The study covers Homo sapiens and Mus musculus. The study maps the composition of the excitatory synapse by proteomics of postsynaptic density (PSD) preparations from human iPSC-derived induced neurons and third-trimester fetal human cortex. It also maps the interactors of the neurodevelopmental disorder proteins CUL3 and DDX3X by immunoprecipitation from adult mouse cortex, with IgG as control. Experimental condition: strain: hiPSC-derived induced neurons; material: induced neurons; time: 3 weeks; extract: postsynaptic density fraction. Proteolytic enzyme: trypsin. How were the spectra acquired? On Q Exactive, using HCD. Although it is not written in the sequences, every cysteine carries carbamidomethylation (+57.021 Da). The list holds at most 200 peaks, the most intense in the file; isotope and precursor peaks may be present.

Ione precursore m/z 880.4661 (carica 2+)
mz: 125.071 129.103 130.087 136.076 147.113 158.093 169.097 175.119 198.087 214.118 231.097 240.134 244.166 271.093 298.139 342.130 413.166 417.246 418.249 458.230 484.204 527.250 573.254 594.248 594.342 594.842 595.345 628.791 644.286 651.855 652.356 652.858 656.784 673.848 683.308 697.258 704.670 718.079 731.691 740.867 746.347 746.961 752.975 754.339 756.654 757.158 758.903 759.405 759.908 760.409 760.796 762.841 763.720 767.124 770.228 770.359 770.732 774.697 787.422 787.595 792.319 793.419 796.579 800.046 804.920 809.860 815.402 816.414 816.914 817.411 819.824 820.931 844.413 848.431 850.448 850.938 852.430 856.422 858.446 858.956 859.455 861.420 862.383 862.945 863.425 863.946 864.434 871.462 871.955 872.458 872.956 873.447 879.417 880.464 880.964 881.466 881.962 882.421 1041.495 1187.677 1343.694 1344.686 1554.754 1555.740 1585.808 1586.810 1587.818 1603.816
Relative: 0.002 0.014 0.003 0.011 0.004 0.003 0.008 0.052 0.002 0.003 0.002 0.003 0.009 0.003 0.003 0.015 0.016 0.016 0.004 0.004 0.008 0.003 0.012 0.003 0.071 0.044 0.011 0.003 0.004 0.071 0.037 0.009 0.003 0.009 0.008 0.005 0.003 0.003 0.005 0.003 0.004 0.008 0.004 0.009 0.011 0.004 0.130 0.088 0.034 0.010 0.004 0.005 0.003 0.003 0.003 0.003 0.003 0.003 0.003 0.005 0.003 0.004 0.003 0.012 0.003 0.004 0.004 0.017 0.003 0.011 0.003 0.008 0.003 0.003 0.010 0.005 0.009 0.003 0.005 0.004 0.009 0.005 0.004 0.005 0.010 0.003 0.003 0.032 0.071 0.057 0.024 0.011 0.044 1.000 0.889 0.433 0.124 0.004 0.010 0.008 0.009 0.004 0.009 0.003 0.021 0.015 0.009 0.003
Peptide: KDVDDATLSRLELER
Estimated confidence: 99%
PTMs: none
Formula: C73H126N22O28
Monoisotopic mass: 1758.9112 Da
Mass error: +3.7 ppm
Share of listed intensity explained: 88%
Residues whose order the peaks leave open: V3-D4, T7-E12, L13-E14
Annotated peaks:
- y1, 175.12
- y3, 417.25
- y10, 1187.68
- y10²⁺, 594.34
- y11²⁺, 651.86
- y13²⁺, 758.90
- y14²⁺, 816.41
- b4, 458.23
- b5, 573.25
- b6, 644.29
- b14, 1585.81
- y1-NH3, 158.09
- parent-H2O²⁺, 871.46
- parent-NH3²⁺, 871.96
- parent²⁺, 880.46
- y3 13C, 418.25
- y10²⁺ 13C, 594.84
- y10²⁺ 13C2, 595.35
- y11²⁺ 13C, 652.36
- y11²⁺ 13C2, 652.86
- y13²⁺ 13C, 759.41
- y13²⁺ 13C2, 759.91
- y13²⁺ 13C3, 760.41
- y14²⁺ 13C, 816.91
- parent-NH3²⁺ 13C, 872.46
- parent-NH3²⁺ 13C2, 872.96
- parent²⁺ 13C, 880.96
- parent²⁺ 13C2, 881.47
- parent²⁺ 13C3, 881.96
- b14 13C, 1586.81
- b14 13C2, 1587.82